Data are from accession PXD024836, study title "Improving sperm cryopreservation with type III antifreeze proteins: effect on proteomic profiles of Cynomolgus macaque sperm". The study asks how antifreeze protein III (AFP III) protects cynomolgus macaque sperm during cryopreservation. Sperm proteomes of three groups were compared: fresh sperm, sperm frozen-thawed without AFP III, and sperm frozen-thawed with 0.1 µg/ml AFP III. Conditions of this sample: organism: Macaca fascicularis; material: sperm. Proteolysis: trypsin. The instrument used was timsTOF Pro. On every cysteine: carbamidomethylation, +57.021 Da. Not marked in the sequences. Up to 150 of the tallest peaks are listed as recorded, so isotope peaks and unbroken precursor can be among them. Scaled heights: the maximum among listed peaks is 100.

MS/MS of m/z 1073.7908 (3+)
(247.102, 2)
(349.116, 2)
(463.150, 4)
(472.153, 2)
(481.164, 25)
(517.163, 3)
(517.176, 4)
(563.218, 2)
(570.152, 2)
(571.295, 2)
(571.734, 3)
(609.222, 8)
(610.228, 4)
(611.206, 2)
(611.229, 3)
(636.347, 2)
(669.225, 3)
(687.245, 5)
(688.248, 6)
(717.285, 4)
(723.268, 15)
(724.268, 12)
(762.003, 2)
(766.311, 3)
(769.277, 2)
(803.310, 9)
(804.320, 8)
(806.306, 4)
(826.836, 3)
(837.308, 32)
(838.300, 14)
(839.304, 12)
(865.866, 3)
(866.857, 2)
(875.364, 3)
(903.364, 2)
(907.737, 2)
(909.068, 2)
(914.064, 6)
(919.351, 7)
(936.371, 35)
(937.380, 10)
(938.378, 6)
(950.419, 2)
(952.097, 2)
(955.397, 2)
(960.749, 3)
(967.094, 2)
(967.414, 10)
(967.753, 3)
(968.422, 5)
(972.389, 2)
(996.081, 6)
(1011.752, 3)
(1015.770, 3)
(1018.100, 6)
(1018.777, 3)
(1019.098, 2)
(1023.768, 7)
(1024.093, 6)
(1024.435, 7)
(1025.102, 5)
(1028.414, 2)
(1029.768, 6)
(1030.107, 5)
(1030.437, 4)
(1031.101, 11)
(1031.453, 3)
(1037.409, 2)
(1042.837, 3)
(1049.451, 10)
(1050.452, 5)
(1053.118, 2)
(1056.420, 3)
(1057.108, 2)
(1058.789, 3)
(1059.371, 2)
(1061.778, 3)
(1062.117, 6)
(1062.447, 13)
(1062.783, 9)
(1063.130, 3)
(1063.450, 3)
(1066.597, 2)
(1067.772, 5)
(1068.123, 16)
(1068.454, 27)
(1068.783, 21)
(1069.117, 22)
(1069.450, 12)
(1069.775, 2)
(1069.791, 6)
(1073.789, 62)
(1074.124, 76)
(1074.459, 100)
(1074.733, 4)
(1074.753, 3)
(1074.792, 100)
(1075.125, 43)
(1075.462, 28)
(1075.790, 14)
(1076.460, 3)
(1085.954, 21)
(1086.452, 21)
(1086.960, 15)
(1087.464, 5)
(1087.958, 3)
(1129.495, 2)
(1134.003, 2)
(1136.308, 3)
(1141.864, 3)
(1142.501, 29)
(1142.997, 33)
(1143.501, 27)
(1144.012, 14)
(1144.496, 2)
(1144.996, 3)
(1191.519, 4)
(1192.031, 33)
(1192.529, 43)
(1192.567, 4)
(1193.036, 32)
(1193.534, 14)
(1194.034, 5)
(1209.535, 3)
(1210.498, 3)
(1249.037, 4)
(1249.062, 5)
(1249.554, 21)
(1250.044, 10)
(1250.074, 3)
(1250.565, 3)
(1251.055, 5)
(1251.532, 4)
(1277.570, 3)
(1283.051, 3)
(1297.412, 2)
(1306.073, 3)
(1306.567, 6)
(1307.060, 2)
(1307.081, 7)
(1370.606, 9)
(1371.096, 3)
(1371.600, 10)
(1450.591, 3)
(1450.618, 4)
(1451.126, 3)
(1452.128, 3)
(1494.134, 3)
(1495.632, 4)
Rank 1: CIHSSAM[Oxidation]PQNYQDSLGHEVIVNNQCSTN - 90%
Chemical formula: C130H203N41O49S3
Monoisotopic mass: 3218.3815 Da
Precursor mass error: -9.6 ppm
Intensity explained: 66%
Bonds covered: 12 of 27
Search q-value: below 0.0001
Measured neutral mass: 3218.351 Da
Ion assignments: precursor+++ M+3 (1074.792) | precursor+++ M+2 (1074.459) | precursor+++ M+1 (1074.124) | precursor+++ (1073.789) | b21++ M+1 (1192.529) | y8 (936.371) | b20++ M+1 (1142.997) | b21++ (1192.031) | y7 (837.308) | b21++ M+2 (1193.036) | b20++ (1142.501) | precursor-NH3+++ M+1 (1068.454) | b20++ M+2 (1143.501) | y4 (481.164) | precursor-NH3+++ M+3 (1069.117) | precursor-NH3+++ M+2 (1068.783) | b19++ M+1 (1086.452) | b19++ (1085.954) | precursor-NH3+++ (1068.123) | y6 (723.268) | b19++ M+2 (1086.960) | b20++ M+3 (1144.012) | b21++ M+3 (1193.534) | y6 M+1 (724.268) | y8 M+1 (937.380) | y9 (1049.451) | b7 (803.310) | y5 (609.222) | b7 M+1 (804.320) | y8-NH3 (919.351) | b23++ M+1 (1306.567) | y8 M+2 (938.378) | b22++ (1249.062) | y9 M+1 (1050.452) | precursor-H2O+++ (1067.772) | b19++ M+3 (1087.464) | y5 M+1 (610.228) | internal-NNQC (517.176) | b12++ (717.285) | y4-H2O (463.150) | b10++ (571.734) | y5 M+2 (611.229) | b15-H2O++ (865.866) | y11 (1277.570) | b23++ (1306.073) | y9-H2O (1031.453) | internal-CST (349.116) | b10-NH3++ (563.218) | b20-NH3++ (1134.003) | b9 (1028.414) | b16++ (903.364) | b23++ M+2 (1307.060)